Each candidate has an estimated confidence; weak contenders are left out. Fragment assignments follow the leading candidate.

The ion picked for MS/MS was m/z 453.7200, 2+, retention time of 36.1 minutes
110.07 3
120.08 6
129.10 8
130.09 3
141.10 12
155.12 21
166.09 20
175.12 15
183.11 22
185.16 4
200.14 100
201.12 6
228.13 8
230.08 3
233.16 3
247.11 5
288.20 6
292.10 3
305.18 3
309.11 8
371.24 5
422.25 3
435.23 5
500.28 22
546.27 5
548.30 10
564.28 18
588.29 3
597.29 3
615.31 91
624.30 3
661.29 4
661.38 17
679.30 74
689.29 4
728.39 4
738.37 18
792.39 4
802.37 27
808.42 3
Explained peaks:
175.12,y1 +R
288.20,y2 +L
435.23,y3 +M(ox)
564.28,y4 +E
679.30,y5 +D
792.39,y6 +I
228.13,b2 +NI
371.24,y3-CH4SO
500.28,y4-CH4SO
546.27,y4-H2O
615.31,y5-CH4SO
661.29,y5-H2O
728.39,y6-CH4SO
200.14,a2
Assignment: NIDEM(ox)LR
Conf.: 99%
Chemical formula: C36H63N11O14S | Calculated monoisotopic mass: 905.4277 Da | Precursor mass error: -2.4 ppm | Intensity explained: 62% | Bonds covered: 6 of 6 | Source protein: Thioredoxin peroxidase (VC_0731, Q9KTZ9) | Order taken from the database: none

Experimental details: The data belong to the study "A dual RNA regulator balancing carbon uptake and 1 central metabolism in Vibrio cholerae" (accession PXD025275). The sample is from Vibrio cholerae O1 biovar El Tor str. N16961. Proteins were proteolysed with trypsin. Mass spectrometer: Q Exactive Plus. Fragmentation method: HCD.